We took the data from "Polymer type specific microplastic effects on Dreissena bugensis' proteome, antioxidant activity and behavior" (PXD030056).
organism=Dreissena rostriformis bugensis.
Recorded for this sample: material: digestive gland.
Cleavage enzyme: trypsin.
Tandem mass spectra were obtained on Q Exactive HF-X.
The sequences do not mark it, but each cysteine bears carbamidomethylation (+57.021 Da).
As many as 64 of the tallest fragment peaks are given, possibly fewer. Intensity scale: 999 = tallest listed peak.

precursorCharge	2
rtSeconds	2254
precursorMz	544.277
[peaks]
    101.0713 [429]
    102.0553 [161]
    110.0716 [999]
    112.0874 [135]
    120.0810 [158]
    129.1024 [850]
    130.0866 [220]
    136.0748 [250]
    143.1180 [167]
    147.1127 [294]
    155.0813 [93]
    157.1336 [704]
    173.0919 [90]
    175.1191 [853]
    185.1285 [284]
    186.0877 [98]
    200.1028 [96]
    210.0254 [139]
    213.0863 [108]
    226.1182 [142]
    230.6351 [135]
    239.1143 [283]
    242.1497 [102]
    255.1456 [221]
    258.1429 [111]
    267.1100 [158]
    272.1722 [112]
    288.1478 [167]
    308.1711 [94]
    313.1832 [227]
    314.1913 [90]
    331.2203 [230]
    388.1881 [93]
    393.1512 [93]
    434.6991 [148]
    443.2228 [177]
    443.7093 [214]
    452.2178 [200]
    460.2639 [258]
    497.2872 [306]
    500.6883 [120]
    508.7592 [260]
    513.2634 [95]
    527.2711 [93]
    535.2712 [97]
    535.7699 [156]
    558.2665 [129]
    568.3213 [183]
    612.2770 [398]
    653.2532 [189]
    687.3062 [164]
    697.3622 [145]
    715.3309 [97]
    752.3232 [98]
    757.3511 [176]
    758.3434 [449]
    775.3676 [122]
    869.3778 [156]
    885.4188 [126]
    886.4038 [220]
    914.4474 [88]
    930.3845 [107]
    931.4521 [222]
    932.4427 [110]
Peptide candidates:
1. ALQAEDERR - secure, 99%
PTMs: none
Share of listed intensity explained: 43%
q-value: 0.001
Specificity: one end was not made by the enzyme
Residues the ladder does not order: A4-E5
Fragment ions:
immonium Q	101.0713
immonium E	102.0553
immonium R-NH3	112.0874
a2	157.1336
y1	175.1191
b2	185.1285
y4 2+	288.1478
b3	313.1832
y2-NH3	314.1913
y2	331.2203
y6 2+	388.1881
y7-NH3 2+	443.7093
y7 2+	452.2178
y3	460.2639
y8 2+	508.7592
b5	513.2634
precursor-H2O 2+	535.2712
precursor-NH3 2+	535.7699
y4-NH3	558.2665
y5-NH3	687.3062
y6-NH3	758.3434
y6	775.3676
y7-H2O	885.4188
y7-NH3	886.4038